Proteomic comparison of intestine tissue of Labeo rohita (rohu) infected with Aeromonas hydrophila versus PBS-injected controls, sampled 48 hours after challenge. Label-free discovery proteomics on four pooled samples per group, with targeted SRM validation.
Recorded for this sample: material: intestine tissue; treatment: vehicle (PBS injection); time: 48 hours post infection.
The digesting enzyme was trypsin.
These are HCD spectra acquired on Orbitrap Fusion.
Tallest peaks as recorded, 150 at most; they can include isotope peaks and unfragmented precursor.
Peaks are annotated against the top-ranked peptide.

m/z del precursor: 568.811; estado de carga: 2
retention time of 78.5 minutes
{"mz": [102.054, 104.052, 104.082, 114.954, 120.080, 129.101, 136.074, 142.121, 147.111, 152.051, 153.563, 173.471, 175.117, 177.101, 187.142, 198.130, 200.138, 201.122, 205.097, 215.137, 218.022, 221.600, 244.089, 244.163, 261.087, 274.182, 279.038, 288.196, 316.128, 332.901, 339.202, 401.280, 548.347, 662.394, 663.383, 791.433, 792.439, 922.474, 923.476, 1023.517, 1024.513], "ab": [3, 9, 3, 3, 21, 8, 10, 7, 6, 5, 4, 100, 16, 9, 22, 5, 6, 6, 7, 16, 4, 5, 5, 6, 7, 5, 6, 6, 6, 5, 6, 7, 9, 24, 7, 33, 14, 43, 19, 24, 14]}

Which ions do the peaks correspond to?
102.054 -> immonium E, 104.052 -> immonium M, 120.080 -> immonium F, 175.117 -> y1, 187.142 -> a2, 215.137 -> b2, 244.089 -> int(EN), 261.087 -> int(ME), 288.196 -> y2, 401.280 -> y3, 548.347 -> y4, 662.394 -> y5, 791.433 -> y6, 792.439 -> y6 isotope, 922.474 -> y7, 923.476 -> y7 isotope, 1023.517 -> y8, 1024.513 -> y8 isotope

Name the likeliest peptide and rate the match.
LTMENFILR
Probability: 99%
Other contenders: none in contention

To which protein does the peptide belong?
tRNA selenocysteine-associated protein 1 (ROHU_000639, A0A498P5M4), residues 76 to 84.

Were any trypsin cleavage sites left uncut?
No, none.

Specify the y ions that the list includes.
y1, y2, y3, y4, y5, y6, y7 and y8.